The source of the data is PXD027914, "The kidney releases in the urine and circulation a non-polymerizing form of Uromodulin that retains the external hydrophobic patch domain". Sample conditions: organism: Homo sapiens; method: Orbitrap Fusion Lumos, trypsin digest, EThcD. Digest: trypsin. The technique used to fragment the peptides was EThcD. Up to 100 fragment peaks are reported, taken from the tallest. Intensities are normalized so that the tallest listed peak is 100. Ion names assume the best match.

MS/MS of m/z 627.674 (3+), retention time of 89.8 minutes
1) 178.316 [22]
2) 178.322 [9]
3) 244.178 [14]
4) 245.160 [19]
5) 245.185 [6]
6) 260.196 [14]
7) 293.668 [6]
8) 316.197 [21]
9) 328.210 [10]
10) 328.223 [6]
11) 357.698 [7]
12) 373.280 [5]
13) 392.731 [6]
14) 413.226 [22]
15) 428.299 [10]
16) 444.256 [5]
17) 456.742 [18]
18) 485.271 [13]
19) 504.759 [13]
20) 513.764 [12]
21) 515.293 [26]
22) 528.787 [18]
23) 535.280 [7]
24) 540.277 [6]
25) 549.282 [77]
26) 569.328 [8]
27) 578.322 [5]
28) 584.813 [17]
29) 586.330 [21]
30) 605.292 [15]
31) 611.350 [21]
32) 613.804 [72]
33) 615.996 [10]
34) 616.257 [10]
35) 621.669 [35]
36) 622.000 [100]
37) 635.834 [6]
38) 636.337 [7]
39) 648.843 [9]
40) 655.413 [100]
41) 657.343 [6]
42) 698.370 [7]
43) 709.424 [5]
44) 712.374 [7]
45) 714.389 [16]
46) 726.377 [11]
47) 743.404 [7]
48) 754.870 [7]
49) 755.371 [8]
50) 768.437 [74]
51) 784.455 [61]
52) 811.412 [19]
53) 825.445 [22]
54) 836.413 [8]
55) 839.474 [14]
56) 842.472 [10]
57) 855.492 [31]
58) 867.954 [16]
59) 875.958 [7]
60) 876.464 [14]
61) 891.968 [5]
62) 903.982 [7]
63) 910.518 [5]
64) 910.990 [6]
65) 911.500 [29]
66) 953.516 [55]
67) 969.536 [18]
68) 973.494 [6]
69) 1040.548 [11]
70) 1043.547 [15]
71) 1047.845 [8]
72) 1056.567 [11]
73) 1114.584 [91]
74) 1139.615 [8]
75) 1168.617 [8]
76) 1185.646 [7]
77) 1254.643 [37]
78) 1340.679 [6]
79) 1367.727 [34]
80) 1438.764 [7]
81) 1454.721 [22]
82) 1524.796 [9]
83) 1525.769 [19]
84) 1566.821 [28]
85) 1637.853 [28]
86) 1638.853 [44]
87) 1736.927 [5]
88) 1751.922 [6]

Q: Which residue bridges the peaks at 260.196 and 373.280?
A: The spacing of 113.084 matches leucine or isoleucine (L/I), whose residue mass is 113.084.

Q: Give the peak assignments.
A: {"260.196": "y2", "373.280": "y3", "655.413": "y6", "328.210": "y6²⁺", "784.455": "y7", "392.731": "y7²⁺", "855.492": "y8", "969.536": "y9", "485.271": "y9²⁺", "1056.567": "y10", "528.787": "y10²⁺", "578.322": "y11²⁺", "244.178": "z2", "428.299": "z4", "768.437": "z7", "839.474": "z8", "953.516": "z9", "1040.548": "z10", "1139.615": "z11", "726.377": "b7", "825.445": "b8", "743.404": "c7", "842.472": "c8", "1043.547": "c10", "1114.584": "c11", "1340.679": "c13", "1454.721": "c14", "1525.769": "c15", "1638.853": "c16", "1751.922": "c17", "245.185": "z2+H", "621.669": "prec-H2O³⁺", "622.000": "prec-NH3³⁺"}

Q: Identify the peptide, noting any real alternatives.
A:
#1 EVAQALNVSNAEPNAILK [very high, 99%]